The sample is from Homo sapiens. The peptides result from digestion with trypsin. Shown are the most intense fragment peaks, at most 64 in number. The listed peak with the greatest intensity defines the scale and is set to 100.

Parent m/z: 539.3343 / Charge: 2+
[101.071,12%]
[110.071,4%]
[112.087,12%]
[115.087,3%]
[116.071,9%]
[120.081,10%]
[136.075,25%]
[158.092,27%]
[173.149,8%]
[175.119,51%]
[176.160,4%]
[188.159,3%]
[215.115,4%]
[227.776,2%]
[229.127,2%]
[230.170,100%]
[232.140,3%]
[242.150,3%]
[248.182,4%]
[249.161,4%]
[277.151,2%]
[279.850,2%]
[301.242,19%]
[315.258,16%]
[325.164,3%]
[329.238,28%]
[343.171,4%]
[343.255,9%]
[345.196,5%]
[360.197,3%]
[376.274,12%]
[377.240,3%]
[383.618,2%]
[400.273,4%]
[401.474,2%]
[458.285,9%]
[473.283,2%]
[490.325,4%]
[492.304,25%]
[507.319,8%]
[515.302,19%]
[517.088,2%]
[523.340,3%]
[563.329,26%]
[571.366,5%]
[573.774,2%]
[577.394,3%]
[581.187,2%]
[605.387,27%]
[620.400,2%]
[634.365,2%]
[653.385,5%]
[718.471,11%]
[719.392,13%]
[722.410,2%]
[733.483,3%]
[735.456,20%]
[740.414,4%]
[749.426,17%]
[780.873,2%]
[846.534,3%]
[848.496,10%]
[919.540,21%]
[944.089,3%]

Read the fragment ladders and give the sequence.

The precursor is at m/z 539.3343, its charge is 2+, and its neutral mass is 1076.654 Da.

Take water plus a proton (19.018) as the start and read the y series from the C-terminus:
y1 175.119: +156.101 = R
y2 232.140: +57.021 = G
y3 360.197: +128.057 = Q
y4 473.283: +113.086 = L/I
y6 749.426: +276.143 = maybe L/I + Y; order not shown
Delta (MH+ - last y): 328.24 = V with the terminal +229.16

b series (read from the N-terminus; start 1.007, a proton):
b1 329.238: +328.231 = V with the terminal +229.16
b2 492.304: +163.066 = Y
b3 605.387: +113.083 = L/I
b4 718.471: +113.084 = L/I
b5 846.534: +128.063 = Q
Subtract the last b ion from the whole peptide (MH+, less water): 213.12 = maybe G + R, or N + V; order not shown

We match the spectrum to [TMT6plex]-VYLLQGR, calculated mass 1076.655 Da. The ladders do not distinguish L from I.

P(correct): 99%
Fragment annotation:
* 101.071 = immonium Q
* 112.087 = immonium R-NH3
* 136.075 = immonium Y
* 158.092 = y1-NH3
* 175.119 = y1
* 215.115 = y2-NH3
* 230.170 = tag ion
* 232.140 = y2
* 301.242 = a1
* 329.238 = b1
* 343.171 = y3-NH3
* 360.197 = y3
* 473.283 = y4
* 492.304 = b2
* 577.394 = a3
* 605.387 = b3
* 718.471 = b4
* 749.426 = y6
* 846.534 = b5